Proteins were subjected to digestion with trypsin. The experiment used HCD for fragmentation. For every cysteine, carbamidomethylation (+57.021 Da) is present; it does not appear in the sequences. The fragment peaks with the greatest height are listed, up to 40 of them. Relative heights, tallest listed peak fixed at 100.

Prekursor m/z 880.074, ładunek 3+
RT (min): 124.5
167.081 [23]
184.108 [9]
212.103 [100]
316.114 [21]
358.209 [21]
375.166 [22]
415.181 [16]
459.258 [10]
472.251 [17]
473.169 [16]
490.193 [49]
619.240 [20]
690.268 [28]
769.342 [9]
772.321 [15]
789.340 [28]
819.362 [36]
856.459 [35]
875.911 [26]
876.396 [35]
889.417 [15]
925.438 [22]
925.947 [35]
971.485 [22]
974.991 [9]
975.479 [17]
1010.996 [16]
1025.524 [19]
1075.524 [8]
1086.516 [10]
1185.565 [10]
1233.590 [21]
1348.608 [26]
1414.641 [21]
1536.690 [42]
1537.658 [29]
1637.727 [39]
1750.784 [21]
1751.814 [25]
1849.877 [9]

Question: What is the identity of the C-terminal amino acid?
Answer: The residue is lysine (K).

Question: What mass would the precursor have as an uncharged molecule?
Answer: Taking the proton mass 1.00728 off the m/z and then multiplying by 3 gives 2637.200 Da.

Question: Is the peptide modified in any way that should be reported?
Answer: Nope.

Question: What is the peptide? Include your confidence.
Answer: PNYDEAVVLTGMDFDDLRDNPNK (almost certain)

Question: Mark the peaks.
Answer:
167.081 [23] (?)
184.108 [9] (a2)
212.103 [100] (b2)
316.114 [21] (internal-DEA)
358.209 [21] (y3)
375.166 [22] (b3)
415.181 [16] (internal-DEAV)
459.258 [10] (?)
472.251 [17] (y4)
473.169 [16] (b4-NH3)
490.193 [49] (b4)
619.240 [20] (b5)
690.268 [28] (b6)
769.342 [9] (?)
772.321 [15] (b7-NH3)
789.340 [28] (b7)
819.362 [36] (y14++)
856.459 [35] (y7)
875.911 [26] (y15++)
876.396 [35] (?)
889.417 [15] (?)
925.438 [22] (y16++)
925.947 [35] (y16++ isotope)
971.485 [22] (y8)
974.991 [9] (y17++)
975.479 [17] (?)
1010.996 [16] (?)
1025.524 [19] (?)
1075.524 [8] (?)
1086.516 [10] (y9)
1185.565 [10] (?)
1233.590 [21] (y10)
1348.608 [26] (y11)
1414.641 [21] (?)
1536.690 [42] (y13)
1537.658 [29] (?)
1637.727 [39] (y14)
1750.784 [21] (y15)
1751.814 [25] (?)
1849.877 [9] (y16)

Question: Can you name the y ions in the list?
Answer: y3, y4, y7, y8, y9, y10, y11, y13, y14, y15, y16 and y17.

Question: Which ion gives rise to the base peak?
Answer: m/z 212.103 = b2; the first 2 residues (PN), charge 1+.

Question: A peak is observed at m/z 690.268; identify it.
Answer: Peak m/z 690.268 -> b6: the first 6 residues (PNYDEA), charge 1+.

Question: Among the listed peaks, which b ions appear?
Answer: b2, b3, b4, b5, b6 and b7.